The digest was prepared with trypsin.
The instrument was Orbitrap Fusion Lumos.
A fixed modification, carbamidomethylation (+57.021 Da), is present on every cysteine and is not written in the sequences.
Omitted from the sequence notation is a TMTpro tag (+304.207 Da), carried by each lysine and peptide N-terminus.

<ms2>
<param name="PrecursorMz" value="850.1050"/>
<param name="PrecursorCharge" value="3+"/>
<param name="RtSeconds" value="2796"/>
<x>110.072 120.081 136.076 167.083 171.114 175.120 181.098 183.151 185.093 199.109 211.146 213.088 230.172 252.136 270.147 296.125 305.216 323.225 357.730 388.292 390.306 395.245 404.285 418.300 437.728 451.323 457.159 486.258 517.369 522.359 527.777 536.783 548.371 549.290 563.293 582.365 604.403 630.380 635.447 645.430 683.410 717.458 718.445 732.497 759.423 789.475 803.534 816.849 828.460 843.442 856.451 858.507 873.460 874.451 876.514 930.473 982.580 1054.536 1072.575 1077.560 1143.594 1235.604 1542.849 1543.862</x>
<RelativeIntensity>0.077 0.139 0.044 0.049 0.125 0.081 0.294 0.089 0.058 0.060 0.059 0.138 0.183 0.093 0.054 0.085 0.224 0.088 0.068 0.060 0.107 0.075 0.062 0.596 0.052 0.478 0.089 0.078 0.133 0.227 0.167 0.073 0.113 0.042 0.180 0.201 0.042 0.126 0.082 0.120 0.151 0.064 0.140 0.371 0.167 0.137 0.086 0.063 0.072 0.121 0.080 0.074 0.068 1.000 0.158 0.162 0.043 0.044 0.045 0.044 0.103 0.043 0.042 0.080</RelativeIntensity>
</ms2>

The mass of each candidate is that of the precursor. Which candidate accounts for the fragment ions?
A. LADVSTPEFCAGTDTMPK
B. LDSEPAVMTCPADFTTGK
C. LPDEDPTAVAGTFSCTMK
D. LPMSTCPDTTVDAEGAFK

LPDEDPTAVAGTFSCTMK (C).

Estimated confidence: confident, 99%
Ion assignments: b5 at 874.451 | b1 at 418.300 | y1 at 451.323 | int PT-H2O at 181.098 | cleaved tag at 305.216 | y2 at 582.365 | b4 at 759.423 | y5 at 930.473 | y3 at 683.410 | imm F at 120.081 | int PD at 213.088 | b3 at 630.380 | int AV at 171.114 | y4 at 843.442 | a1 at 390.306 | b8 at 1143.594 | int PTA-H2O at 252.136 | int PDED at 457.159 | int PT at 199.109 | int PD-CO at 185.093 | int PTA at 270.147 | b7-H2O at 1054.536 | y8 at 1235.604